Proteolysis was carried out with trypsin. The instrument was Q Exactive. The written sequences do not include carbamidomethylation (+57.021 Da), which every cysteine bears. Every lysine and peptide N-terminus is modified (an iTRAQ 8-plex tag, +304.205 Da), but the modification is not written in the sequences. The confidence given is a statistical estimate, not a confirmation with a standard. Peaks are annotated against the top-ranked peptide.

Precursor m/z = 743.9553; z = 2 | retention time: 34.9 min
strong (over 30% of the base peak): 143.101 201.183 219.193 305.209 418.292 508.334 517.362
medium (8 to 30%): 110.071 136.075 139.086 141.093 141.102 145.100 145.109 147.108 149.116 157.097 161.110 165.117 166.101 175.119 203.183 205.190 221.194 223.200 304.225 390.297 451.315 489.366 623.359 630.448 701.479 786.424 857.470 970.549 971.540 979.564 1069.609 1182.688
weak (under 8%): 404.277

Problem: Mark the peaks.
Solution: 451.315 y1+; 508.334 y2+; 623.359 y3+; 786.424 y4+; 857.470 y5+; 970.549 y6+; 1069.609 y7+; 418.292 b1+; 517.362 b2+; 630.448 b3+; 701.479 b4+; 979.564 b6+; 390.297 a1+; 489.366 a2+; 136.075 Y immonium; 305.209 tag ion

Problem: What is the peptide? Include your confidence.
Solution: LVLAYDGK
Certainty: 0.99

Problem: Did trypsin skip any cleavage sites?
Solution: Zero.

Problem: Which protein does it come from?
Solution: Tapasin (tpsn, B2X124), residues 221 to 228.

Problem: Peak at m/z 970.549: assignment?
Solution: That peak, m/z 970.549, is y6+: the last 6 residues (LAYDGK), charge 1+.